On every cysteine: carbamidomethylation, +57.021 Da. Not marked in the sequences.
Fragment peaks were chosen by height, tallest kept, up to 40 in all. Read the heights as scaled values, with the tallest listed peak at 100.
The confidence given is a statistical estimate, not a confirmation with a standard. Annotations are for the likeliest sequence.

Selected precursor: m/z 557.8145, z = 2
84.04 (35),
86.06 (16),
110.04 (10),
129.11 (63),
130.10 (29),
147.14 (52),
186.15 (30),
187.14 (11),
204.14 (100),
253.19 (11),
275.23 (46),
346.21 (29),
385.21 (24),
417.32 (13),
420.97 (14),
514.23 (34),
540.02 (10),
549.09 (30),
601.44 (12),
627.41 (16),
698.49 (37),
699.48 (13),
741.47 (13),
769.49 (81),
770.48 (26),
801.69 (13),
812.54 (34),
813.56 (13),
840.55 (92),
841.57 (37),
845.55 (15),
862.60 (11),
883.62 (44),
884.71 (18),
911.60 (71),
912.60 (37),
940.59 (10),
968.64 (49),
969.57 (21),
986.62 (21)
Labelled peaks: 147.14 (y1 +K), 204.14 (y2 +G), 275.23 (y3 +A), 346.21 (y4 +A), 417.32 (y5 +A), 601.44 (y7 +LA), 845.55 (y9 +ED), 514.23 (b4), 627.41 (b5 +L), 698.49 (b6 +A), 769.49 (b7 +A), 840.55 (b8 +A), 420.97 (b8^2+), 911.60 (b9 +A), 968.64 (b10 +G), 129.11 (y1-H2O), 186.15 (y2-H2O), 253.19 (b2-NH3), 741.47 (a7), 940.59 (a10), 549.09 (precursor-H2O^2+), 699.48 (b6 iso1), 770.48 (b7 iso1), 841.57 (b8 iso1), 912.60 (b9 iso1), 969.57 (b10 iso1)
Candidate peptides:
* LREDLAAAAGK, near certain, 99%
Chemical formula: C47H83N15O16
Mass error: +0.2 ppm
Matched intensity: 77%
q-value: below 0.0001
Protein match: G protein gamma domain-containing protein (TGME49_252880, S8FDT0)
Organism: Toxoplasma gondii
Observed mass: 1113.614 Da
Order not fixed by the main ion series: L1-R2, E3-D4

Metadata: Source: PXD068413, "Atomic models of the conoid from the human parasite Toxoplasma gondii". organism=Toxoplasma gondii. Proteins were proteolysed with trypsin. Recorded on Orbitrap Eclipse. Fragment masses are of low resolution, good to about 0.5 m/z.